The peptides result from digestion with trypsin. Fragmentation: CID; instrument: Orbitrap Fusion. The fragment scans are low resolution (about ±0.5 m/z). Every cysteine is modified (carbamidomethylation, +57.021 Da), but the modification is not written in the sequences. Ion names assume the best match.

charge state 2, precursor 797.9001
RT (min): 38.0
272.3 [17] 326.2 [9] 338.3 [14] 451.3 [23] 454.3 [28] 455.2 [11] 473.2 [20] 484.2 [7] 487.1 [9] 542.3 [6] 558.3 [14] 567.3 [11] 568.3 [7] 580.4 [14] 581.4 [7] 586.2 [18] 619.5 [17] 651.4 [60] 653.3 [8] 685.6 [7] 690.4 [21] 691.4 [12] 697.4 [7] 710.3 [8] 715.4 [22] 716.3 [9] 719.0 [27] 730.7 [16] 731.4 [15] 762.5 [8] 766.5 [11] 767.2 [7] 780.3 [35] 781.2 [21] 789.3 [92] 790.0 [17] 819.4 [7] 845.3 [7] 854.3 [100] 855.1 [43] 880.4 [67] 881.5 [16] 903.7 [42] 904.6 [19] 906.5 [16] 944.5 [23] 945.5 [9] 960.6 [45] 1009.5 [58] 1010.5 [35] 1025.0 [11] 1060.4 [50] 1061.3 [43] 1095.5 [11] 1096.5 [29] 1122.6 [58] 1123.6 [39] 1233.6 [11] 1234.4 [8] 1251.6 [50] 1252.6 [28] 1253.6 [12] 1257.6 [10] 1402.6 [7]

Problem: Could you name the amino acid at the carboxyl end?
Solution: R, that is, arginine.

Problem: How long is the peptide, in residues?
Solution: The peptide has 14 residues.

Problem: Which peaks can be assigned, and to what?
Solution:
| m/z | ion |
|---|---|
| 789.3 | precursor-H2O++ |
| 880.4 | y7 |
| 651.4 | y5 |
| 1122.6 | y9 |
| 1009.5 | y8 |
| 1251.6 | y10 |
| 1123.6 | y9 isotope |
| 1010.5 | y8 isotope |
| 1252.6 | y10 isotope |
| 719.0 | y12++ |
| 944.5 | b9 |
| 451.3 | y3 |
| 715.4 | b7 |
| 690.4 | y11++ |
| 473.2 | b5 |
| 586.2 | b6 |
| 881.5 | y7 isotope |
| 580.4 | y4 |
| 558.3 | a6 |
| 338.3 | y2 |
| 766.5 | y6 |
| 1233.6 | y10-H2O |
| 1257.6 | b12 |
| 945.5 | b9 isotope |
| 326.2 | b4-H2O |
| 716.3 | b7 isotope |
| 1234.4 | y10-H2O isotope |
| 762.5 | y13++ |
| 697.4 | b7-H2O |
| 1402.6 | b13-H2O |

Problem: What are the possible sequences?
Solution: ASGKELENDAELYR 99%

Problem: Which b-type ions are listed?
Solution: b5, b6, b7, b9 and b12.

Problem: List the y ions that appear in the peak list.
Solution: y2, y3, y4, y5, y6, y7, y8, y9, y10, y11, y12 and y13.

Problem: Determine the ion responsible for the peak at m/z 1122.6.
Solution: m/z 1122.6 is y9: the last 9 residues (LENDAELYR), charge 1+.

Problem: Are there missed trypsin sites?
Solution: It contains 1, located after K4.